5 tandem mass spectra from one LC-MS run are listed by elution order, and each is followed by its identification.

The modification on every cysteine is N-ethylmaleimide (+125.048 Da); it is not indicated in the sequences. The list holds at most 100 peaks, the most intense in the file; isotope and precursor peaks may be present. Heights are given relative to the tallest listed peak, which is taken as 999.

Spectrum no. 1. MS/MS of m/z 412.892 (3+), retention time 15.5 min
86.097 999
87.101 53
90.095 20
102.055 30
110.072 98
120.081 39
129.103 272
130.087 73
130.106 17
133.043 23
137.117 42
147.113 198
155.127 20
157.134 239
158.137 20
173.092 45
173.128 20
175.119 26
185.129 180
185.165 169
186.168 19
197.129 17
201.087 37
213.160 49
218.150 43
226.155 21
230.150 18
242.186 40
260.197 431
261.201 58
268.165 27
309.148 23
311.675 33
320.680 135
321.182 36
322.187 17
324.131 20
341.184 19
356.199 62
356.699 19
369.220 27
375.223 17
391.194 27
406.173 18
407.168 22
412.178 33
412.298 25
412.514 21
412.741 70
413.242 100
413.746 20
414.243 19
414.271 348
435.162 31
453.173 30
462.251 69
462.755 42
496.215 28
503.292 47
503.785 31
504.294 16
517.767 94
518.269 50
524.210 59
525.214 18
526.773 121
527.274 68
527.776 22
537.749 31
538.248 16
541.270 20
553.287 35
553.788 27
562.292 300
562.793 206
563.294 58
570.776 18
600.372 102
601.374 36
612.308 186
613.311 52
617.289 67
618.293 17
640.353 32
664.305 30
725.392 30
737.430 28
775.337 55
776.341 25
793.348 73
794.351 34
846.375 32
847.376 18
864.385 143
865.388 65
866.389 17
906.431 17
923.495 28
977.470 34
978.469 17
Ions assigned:
147.11 y1
260.20 y2
375.22 y3
600.37 y5
737.43 y6
369.22 y6^2
923.50 y8
462.25 y8^2
526.77 y9^2
562.29 y10^2
185.13 b2
977.47 b9
129.10 y1-H2O
130.09 y1-NH3
242.19 y2-H2O
517.77 y9-H2O^2
553.29 y10-H2O^2
157.13 a2
173.09 int AE-CO
201.09 int AE
226.16 int PK
324.13 int GEH
341.18 int PKD
453.17 int EGEH
86.10 immonium L/I
102.06 immonium E
110.07 immonium H
87.10 immonium L/I isotope
130.11 y1-H2O isotope
158.14 a2 isotope
261.20 y2 isotope
462.76 y8^2 isotope
518.27 y9-H2O^2 isotope
527.27 y9^2 isotope
527.78 y9^2 2nd isotope
553.79 y10-H2O^2 isotope
562.79 y10^2 isotope
563.29 y10^2 2nd isotope
601.37 y5 isotope
978.47 b9 isotope
First choice: IAEGEHPKDIK - near certain, 99%
Share of listed intensity explained: 61% | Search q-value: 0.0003 | Order taken from the database: G4-E5, P7-K8

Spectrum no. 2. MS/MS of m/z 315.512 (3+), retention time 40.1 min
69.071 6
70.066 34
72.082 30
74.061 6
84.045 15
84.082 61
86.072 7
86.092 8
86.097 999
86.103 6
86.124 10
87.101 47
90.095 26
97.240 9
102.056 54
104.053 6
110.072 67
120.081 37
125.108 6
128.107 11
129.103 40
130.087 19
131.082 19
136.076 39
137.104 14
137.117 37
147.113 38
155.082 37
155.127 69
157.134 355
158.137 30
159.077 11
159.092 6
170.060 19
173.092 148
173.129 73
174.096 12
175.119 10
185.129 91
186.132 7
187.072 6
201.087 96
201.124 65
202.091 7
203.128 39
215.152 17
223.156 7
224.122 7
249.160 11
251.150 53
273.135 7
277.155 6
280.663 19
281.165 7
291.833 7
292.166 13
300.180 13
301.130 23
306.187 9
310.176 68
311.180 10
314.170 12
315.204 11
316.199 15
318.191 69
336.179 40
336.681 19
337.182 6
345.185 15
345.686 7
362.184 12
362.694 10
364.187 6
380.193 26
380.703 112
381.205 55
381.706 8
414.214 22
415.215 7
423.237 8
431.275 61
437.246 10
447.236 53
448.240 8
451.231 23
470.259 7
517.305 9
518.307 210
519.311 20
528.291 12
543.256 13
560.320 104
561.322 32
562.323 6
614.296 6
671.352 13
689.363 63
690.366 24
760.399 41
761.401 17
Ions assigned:
147.11 y1
74.06 y1^2
310.18 y2
447.24 y3
224.12 y3^2
560.32 y4
280.66 y4^2
689.36 y5
345.19 y5^2
760.40 y6
380.70 y6^2
437.25 y7^2
291.83 y7^3
185.13 b2
129.10 y1-H2O
130.09 y1-NH3
292.17 y2-H2O
671.35 y5-H2O
336.18 y5-H2O^2
157.13 a2
173.09 int AE-CO
201.09 int AE
223.16 int LH-CO
251.15 int LH
273.14 int HY-CO
301.13 int HY
314.17 int LAE
362.18 int ELH-H2O
380.19 int ELH
414.21 int LHY
451.23 int AELH
543.26 int ELHY
84.05 immonium E-H2O
84.08 immonium K-NH3
86.10 immonium L/I
102.06 immonium E
110.07 immonium H
136.08 immonium Y
87.10 immonium L/I isotope
158.14 a2 isotope
174.10 int AE-CO isotope
186.13 b2 isotope
202.09 int AE isotope
281.17 y4^2 isotope
311.18 y2 isotope
336.68 y5-H2O^2 isotope
337.18 y5-H2O^2 2nd isotope
345.69 y5^2 isotope
381.21 y6^2 isotope
381.71 y6^2 2nd isotope
415.22 int LHY isotope
448.24 y3 isotope
561.32 y4 isotope
562.32 y4 2nd isotope
690.37 y5 isotope
761.40 y6 isotope
First choice: ALAELHYK - near certain, 99%
Share of listed intensity explained: 74% | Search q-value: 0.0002 | Order taken from the database: none

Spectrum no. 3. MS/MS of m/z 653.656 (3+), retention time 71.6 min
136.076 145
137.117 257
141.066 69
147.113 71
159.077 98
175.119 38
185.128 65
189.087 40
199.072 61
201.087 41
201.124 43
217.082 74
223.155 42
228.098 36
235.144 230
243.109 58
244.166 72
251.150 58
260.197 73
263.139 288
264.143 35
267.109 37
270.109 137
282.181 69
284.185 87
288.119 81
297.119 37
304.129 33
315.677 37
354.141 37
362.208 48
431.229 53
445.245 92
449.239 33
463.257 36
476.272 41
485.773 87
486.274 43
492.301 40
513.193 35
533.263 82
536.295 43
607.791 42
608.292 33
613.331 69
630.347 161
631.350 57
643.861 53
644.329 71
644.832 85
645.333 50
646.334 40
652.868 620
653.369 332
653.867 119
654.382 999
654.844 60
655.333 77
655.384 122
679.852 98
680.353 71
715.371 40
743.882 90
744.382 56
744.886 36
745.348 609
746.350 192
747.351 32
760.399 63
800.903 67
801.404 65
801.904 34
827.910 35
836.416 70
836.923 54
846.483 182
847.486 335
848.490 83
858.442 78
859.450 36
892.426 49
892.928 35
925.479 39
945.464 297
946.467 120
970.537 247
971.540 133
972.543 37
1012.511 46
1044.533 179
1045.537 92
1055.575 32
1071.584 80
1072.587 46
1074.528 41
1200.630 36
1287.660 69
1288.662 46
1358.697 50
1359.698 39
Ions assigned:
147.11 y1
260.20 y2
476.27 y4
613.33 y5
760.40 y6
970.54 y8
485.77 y8^2
1071.58 y9
536.30 y9^2
1200.63 y10
1287.66 y11
644.33 y11^2
1358.70 y12
679.85 y12^2
715.37 y13^2
743.88 y14^2
800.90 y15^2
836.42 y16^2
159.08 b2
288.12 b3
827.91 y16-NH3^2
892.43 y17-NH3^2
141.07 b2-H2O
270.11 b3-H2O
513.19 b6-NH3
243.11 int ANG
354.14 int HSE
486.27 y8^2 isotope
644.83 y11^2 isotope
645.33 y11^2 2nd isotope
680.35 y12^2 isotope
744.38 y14^2 isotope
744.89 y14^2 2nd isotope
801.40 y15^2 isotope
801.90 y15^2 2nd isotope
836.92 y16^2 isotope
892.93 y17-NH3^2 isotope
971.54 y8 isotope
972.54 y8 2nd isotope
1072.59 y9 isotope
1288.66 y11 isotope
1359.70 y12 isotope
First choice: ASEANGAASETPLFHSELK - near certain, 99%
Share of listed intensity explained: 28% | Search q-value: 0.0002 | Order taken from the database: A1-S2, P12-L13, S16-E17

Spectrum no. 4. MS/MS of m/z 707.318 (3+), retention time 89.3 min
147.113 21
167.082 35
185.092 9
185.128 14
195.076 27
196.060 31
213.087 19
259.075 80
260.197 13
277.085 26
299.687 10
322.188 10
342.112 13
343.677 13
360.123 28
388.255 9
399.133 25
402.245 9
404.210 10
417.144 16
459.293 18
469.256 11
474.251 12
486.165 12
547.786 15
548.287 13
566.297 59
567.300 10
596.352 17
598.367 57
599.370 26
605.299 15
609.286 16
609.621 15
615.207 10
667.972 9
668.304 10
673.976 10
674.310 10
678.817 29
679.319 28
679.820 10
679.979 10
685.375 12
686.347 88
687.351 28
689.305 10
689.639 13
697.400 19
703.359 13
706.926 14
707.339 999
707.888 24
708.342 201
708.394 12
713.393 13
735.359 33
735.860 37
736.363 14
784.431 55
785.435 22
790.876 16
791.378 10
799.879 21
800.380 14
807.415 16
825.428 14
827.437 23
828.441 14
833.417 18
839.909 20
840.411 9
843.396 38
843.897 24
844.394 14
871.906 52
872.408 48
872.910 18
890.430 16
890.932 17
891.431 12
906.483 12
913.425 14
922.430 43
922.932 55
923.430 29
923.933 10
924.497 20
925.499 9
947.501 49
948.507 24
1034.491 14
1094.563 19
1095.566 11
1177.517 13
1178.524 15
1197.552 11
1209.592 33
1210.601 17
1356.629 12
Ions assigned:
147.11 y1
260.20 y2
388.26 y3
459.29 y4
596.35 y5
697.40 y6
784.43 y7
947.50 y8
474.25 y8^2
1094.56 y9
547.79 y9^2
1209.59 y10
605.30 y10^2
1356.63 y11
678.82 y11^2
735.36 y12^2
799.88 y13^2
843.40 y14^2
871.91 y15^2
922.43 y16^2
277.09 b2
703.36 y12-CH4SO^2
790.88 y13-H2O^2
839.91 y15-CH4SO^2
890.43 y16-CH4SO^2
913.43 y16-H2O^2
213.09 b2-CH4SO
259.08 b2-H2O
360.12 b3-H2O
417.14 b4-H2O
548.29 y9^2 isotope
679.32 y11^2 isotope
679.82 y11^2 2nd isotope
735.86 y12^2 isotope
736.36 y12^2 2nd isotope
785.44 y7 isotope
791.38 y13-H2O^2 isotope
800.38 y13^2 isotope
840.41 y15-CH4SO^2 isotope
843.90 y14^2 isotope
844.39 y14^2 2nd isotope
872.41 y15^2 isotope
872.91 y15^2 2nd isotope
890.93 y16-CH4SO^2 isotope
891.43 y16-CH4SO^2 2nd isotope
922.93 y16^2 isotope
923.43 y16^2 2nd isotope
923.93 y16^2 3rd isotope
948.51 y8 isotope
1095.57 y9 isotope
1210.60 y10 isotope
First choice: EM(ox)TGSELM(ox)DFYSTHAQLK - near certain, 99%
Share of listed intensity explained: 37% | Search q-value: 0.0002 | Order taken from the database: E1-M2
Further peaks fit a co-eluting peptide: LAHFPSATVYSNFPAQNEK/3 at m/z 707.69, with b2 185.13, b3 322.19, b4 469.26, y6 686.35, b8 825.43, y7 833.42, b9 924.50, y9 1034.49, y10 1197.55

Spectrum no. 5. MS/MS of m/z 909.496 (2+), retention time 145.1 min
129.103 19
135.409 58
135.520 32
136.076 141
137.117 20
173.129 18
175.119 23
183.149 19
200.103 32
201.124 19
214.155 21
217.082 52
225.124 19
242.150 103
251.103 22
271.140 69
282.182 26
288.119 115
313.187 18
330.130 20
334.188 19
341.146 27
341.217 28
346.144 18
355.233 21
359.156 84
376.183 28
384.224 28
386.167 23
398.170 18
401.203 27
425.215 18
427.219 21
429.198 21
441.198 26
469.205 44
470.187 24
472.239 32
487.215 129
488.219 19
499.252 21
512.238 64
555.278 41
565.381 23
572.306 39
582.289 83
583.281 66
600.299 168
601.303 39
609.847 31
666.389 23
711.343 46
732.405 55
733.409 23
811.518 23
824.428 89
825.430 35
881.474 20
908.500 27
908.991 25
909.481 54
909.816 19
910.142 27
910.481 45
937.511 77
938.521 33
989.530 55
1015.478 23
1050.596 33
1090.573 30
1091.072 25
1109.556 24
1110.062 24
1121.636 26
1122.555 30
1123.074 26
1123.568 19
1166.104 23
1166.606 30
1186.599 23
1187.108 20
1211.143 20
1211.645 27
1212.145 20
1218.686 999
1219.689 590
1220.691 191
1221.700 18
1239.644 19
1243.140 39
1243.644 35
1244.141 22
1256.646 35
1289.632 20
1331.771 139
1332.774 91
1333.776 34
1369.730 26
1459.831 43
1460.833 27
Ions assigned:
175.12 y1
425.22 y3
583.28 y5
711.34 y6
824.43 y7
937.51 y8
1050.60 y9
1121.64 y10
1218.69 y11
609.85 y11^2
1331.77 y12
666.39 y12^2
1459.83 y13
217.08 b2
288.12 b3
359.16 b4
487.22 b5
600.30 b6
881.47 b9
341.15 b4-H2O
469.21 b5-H2O
470.19 b5-NH3
582.29 b6-H2O
572.31 a6
200.10 int AQ
214.16 int QL-CO
242.15 int QL
251.10 int SY
271.14 int AAQ
282.18 int LPA
313.19 int AQL
355.23 int IIQ
384.22 int AAQL
386.17 int DAAQ
136.08 immonium Y
488.22 b5 isotope
601.30 b6 isotope
825.43 y7 isotope
938.52 y8 isotope
1219.69 y11 isotope
1220.69 y11 2nd isotope
1221.70 y11 3rd isotope
1332.77 y12 isotope
1333.78 y12 2nd isotope
1460.83 y13 isotope
First choice: TDAAQLPALIIQASSYR - near certain, 99%
Share of listed intensity explained: 72% | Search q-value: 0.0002 | Order taken from the database: T1-D2, A13-S14, S15-Y16

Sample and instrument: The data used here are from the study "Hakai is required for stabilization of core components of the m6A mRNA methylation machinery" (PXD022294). Sampled organism(s): Drosophila melanogaster. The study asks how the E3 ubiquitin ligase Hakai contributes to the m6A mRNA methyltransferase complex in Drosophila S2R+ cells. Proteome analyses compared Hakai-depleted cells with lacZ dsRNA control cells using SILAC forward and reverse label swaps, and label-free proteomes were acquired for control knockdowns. Conditions of this sample: strain: S2R+; material: cells; silac mix: Hakai knockdown (heavy) vs lacZ control knockdown (light), forward. The protein sample was treated with trypsin for digestion. Setup: Q Exactive Plus, HCD.